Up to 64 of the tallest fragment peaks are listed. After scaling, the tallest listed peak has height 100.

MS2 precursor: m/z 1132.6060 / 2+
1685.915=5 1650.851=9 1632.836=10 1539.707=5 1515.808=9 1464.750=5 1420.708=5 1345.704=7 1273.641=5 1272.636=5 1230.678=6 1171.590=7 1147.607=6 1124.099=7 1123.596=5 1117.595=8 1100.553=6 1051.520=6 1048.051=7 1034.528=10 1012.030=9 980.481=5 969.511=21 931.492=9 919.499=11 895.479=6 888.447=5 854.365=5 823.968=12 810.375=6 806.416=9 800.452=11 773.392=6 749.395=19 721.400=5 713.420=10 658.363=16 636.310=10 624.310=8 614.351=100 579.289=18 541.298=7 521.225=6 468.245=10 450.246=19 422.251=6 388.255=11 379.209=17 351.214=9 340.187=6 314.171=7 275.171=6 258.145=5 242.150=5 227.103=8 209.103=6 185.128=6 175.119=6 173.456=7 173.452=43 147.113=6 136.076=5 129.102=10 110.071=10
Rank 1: AVAHAEGLGIDLSVMSVPELQK (99%)
Chemical formula: C99H166N26O32S
Calculated monoisotopic mass: 2263.1882 Da
Bonds covered: 17 of 21
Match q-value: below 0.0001
Protein: Argininosuccinate lyase (argH, A0AA86DZ44)
Position in protein: 392-413
Measured neutral mass: 2263.197 Da
Fragment annotation: 110.071 (immonium H) | 129.102 (y1-18) | 147.113 (y1) | 209.103 (internal AH) | 227.103 (internal PE) | 242.150 (b3) | 258.145 (y2-17) | 275.171 (y2) | 340.187 (internal PEL) | 351.214 (a4) | 379.209 (b4) | 388.255 (y3) | 422.251 (a5) | 450.246 (b5) | 468.245 (internal PELQ) | 579.289 (b6) | 614.351 (y5) | 636.310 (b7) | 713.420 (y6) | 721.400 (a8) | 749.395 (b8) | 800.452 (y7) | 806.416 (b9) | 919.499 (b10) | 931.492 (y8) | 1012.030 (y19^2+) | 1034.528 (b11) | 1117.595 (y10) | 1123.596 (precursor-18^2+) | 1124.099 (precursor-18^2+ iso1) | 1147.607 (b12) | 1230.678 (y11) | 1345.704 (y12) | 1464.750 (b15) | 1515.808 (y14) | 1632.836 (b17-18) | 1650.851 (b17) | 1685.915 (y16)

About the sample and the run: Species listed for the study: Sulfurospirillum multivorans and Sulfurospirillum cavolei NBRC 109482. Recorded for this sample: material: cells; extract: crude extract, short SDS gel cleanup. The enzyme used for digestion was trypsin. Instrument and fragmentation method: Orbitrap Fusion, HCD.